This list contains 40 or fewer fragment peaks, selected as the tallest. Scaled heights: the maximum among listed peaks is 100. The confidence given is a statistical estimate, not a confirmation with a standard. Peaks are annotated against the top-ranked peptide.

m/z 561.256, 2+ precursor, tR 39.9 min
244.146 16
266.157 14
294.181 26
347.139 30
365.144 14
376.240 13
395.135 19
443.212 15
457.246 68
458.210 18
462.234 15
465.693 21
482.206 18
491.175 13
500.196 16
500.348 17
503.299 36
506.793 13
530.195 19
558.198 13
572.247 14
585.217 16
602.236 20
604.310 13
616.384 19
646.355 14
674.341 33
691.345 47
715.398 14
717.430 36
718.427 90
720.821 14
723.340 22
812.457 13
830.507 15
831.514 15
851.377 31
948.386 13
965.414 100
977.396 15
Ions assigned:
  294.181 y(2)
  457.246 y(3)
  604.310 y(4)
  691.345 y(5)
  851.377 y(6)
  965.414 y(7)
  948.386 y(7)-17
  500.196 b(4)-18
  395.135 internal C[+57.0215]SF
  458.210 internal FYF
  558.198 internal C[+57.0215]SFY
Proposed peptide: [+57.0215]-VNC[+57.0215]SFYFK
Posterior probability: 0.90
Elemental formula: C52H72N12O14S; Intensity explained: 38%; Neutral mass: 1120.497 Da

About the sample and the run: Organism: Homo sapiens. Sample conditions: strain: FreeStyle 293-F; material: cells; treatment: glucagon (1-29); dose: 1 µM; time: 10 min. For digestion, trypsin was used.